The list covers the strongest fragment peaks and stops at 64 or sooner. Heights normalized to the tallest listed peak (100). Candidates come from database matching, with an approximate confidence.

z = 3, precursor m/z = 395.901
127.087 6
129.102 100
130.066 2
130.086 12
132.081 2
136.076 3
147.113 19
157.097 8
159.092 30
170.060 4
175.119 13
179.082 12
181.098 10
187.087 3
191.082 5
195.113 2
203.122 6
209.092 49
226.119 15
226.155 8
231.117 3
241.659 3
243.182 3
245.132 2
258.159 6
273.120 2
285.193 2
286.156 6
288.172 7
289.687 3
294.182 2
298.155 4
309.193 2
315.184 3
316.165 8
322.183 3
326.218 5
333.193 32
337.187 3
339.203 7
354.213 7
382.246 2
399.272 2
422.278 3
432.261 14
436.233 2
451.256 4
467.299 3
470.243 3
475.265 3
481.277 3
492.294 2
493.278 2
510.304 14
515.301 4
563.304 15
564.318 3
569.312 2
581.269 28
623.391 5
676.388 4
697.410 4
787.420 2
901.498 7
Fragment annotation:
147.113,y1
333.193,y2
432.261,y3
563.304,y4
676.388,y5
901.498,y7
451.256,y7^2+
515.301,y8^2+
157.097,b2
285.193,b3
382.246,b4
510.304,b5
623.391,b6
130.086,y1-NH3
315.184,y2-H2O
316.165,y2-NH3
787.420,y6-NH3
492.294,b5-H2O
493.278,b5-NH3
129.102,a2
203.122,int MV-CO
226.119,int PQ
226.155,int KP
231.117,int MV
245.132,int IM
258.159,int VW-CO
286.156,int VW
339.203,int PQI
354.213,int KPQ
467.299,int KPQI
470.243,int PQIM
569.312,int PQIMV
159.092,imm W
Interpretation: GVKPQIMVWK
How sure: 0.90
Alternative assignments: -
Mods: none | Formula: C56H92N14O12S | Explained intensity: 64% | Bond coverage: 8 of 9 | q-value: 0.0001 | Order taken from the database: G1-V2

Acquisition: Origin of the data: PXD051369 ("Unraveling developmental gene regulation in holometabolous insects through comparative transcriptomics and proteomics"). organism=Bombyx mori. Sample conditions: material: whole animal; time: egg, freshly laid (white); stage: egg. Proteolysis: trypsin. Fragmentation was carried out by HCD, with Orbitrap Exploris 480 as the instrument.